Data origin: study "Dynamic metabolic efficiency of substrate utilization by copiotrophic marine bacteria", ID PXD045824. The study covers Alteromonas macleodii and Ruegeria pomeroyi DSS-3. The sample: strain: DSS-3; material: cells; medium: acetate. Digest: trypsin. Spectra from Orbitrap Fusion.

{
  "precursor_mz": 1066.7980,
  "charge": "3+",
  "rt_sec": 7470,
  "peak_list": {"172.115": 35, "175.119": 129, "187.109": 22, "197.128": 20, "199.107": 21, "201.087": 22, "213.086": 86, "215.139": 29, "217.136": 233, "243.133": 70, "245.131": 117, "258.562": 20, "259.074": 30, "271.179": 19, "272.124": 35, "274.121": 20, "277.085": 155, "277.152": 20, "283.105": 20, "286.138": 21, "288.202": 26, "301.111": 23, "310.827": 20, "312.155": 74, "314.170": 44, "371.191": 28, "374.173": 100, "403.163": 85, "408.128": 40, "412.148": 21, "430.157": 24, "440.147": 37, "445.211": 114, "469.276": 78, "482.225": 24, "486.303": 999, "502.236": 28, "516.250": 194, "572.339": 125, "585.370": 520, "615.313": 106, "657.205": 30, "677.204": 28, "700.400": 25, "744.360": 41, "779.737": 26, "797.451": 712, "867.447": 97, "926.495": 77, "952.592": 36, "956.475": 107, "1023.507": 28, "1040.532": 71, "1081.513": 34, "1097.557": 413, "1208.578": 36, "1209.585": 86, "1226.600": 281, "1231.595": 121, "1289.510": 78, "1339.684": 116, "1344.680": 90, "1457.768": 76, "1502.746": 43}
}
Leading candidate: MIEAAVEEDDDAMM[Oxidation]EYLEGNEPDVPTLR
Estimated probability: 55%
Alternatives: MIEAAVEEDDDAM[Oxidation]MEYLEGNEPDVPTLR (40%)
Positional isomers that this scan does not fully resolve.
Annotation under the best match:
  175.119 y1
  197.128 internal VP
  199.107 internal PT
  201.087 internal EA
  213.086 internal PD
  215.139 internal TL
  217.136 a2
  243.133 internal IE
  245.131 b2
  259.074 internal M[Oxidation]E-H2O
  271.179 y2-NH3
  272.124 internal EAA
  277.085 internal M[Oxidation]E
  277.152 internal YL
  283.105 internal EGN-H2O
  288.202 y2
  301.111 internal EGN
  312.155 internal PDV
  314.170 internal IEA
  371.191 internal EAAV
  374.173 b3
  408.128 internal MM[Oxidation]E
  430.157 internal EGNE
  440.147 internal M[Oxidation]EY
  445.211 b4
  469.276 y4-NH3
  486.303 y4
  516.250 b5
  585.370 y5
  615.313 b6
  700.400 y6
  744.360 b7
  797.451 y7
  926.495 y8
  1023.507 y9-NH3
  1040.532 y9
  1097.557 y10
  1208.578 y11-H2O
  1209.585 y11-NH3
  1226.600 y11
  1289.510 b12
  1339.684 y12
  1502.746 y13